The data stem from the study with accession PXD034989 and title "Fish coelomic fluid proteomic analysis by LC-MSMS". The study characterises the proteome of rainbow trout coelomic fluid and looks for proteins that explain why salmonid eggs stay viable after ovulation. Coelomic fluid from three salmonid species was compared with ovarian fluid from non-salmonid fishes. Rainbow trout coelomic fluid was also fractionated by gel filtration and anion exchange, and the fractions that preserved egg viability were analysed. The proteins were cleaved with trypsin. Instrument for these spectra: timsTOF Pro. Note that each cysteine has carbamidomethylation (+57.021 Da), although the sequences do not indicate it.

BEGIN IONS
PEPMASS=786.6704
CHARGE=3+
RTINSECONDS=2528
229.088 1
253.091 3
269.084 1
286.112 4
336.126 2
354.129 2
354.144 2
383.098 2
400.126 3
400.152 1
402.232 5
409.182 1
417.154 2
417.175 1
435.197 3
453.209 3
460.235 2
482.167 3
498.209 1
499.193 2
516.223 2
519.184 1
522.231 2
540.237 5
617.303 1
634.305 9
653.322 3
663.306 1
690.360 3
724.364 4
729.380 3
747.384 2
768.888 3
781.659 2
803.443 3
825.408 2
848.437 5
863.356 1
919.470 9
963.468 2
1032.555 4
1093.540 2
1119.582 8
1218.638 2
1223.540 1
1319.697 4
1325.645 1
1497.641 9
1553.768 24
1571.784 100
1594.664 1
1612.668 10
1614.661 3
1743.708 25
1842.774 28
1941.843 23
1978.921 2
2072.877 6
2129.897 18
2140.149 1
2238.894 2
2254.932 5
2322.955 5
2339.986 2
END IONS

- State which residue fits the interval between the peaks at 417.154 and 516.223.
  Measured gap 99.069 versus residue mass 99.068: a match to valine (V).

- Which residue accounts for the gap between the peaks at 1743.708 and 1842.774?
  The interval measures 99.066 and matches valine (V), residue mass 99.068.

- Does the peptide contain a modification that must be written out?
  No, none to report.

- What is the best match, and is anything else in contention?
  - NNGMVVMDGDTCTCICKPGTK: 99%

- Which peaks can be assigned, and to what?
  b2 at 229.088; b3-NH3 at 269.084; b3 at 286.112; b4-NH3 at 400.126; y4 at 402.232; b4 at 417.154; b5-H2O at 498.209; b5-NH3 at 499.193; b5 at 516.223; y11 2+ at 663.306; y6 at 690.360; y7 at 803.443; y15-H2O 2+ at 863.356; y8 at 963.468; y13 at 1497.641; y14-H2O at 1594.664; y14 at 1612.668; y15 at 1743.708; y16 at 1842.774; y17 at 1941.843; y18 at 2072.877; y19 at 2129.897
Apparently also in the isolation window: DHTVSLATLSSPDTK (2+, m/z 786.39): b2 at 253.091; b4 at 453.209; y4 at 460.235; b5 at 540.237; y6 at 634.305; b6 at 653.322; b7 at 724.364; y7 at 747.384; b8 at 825.408; y8 at 848.437; y9 at 919.470; y10 at 1032.555; y11 at 1119.582; y13 at 1319.697